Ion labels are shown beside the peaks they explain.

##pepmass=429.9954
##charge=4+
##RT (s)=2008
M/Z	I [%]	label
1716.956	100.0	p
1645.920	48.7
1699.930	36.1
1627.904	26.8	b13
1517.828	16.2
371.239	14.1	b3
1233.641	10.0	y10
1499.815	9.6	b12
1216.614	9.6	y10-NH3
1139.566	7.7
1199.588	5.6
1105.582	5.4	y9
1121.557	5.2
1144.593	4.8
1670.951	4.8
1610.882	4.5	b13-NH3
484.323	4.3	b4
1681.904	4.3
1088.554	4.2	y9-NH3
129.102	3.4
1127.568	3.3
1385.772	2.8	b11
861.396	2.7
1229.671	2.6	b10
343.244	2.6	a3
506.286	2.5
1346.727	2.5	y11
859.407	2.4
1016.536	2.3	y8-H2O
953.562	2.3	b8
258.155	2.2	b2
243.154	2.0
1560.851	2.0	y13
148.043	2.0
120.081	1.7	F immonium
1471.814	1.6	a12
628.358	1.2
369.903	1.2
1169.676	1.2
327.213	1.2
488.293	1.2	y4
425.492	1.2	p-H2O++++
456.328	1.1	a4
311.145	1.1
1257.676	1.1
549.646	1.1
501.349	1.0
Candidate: RTLLQARNFERNKA, confident
Mods: none
Formula: C73H125N27O21
Monoisotopic mass: 1715.9543 Da
Intensity explained: 57%
Bonds covered: 10 of 13
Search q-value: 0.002
Source protein: C-C chemokine receptor type 7 (CCR7, P32248)
Organism: Homo sapiens

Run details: Organisms in this study: Homo sapiens and Human immunodeficiency virus 1. Recorded for this sample: strain: CD4.221-C*12:02; material: B lymphoblastoid cells; treatment: HIV-1 NL4-3 infection; genotype: virus wild type; time: 3 days post infection; extract: HLA class I peptides (W6/32 immunoprecipitation); fraction: even fraction pool. No enzymatic digestion preceded the measurement of these peptides. Measured on Q Exactive HF.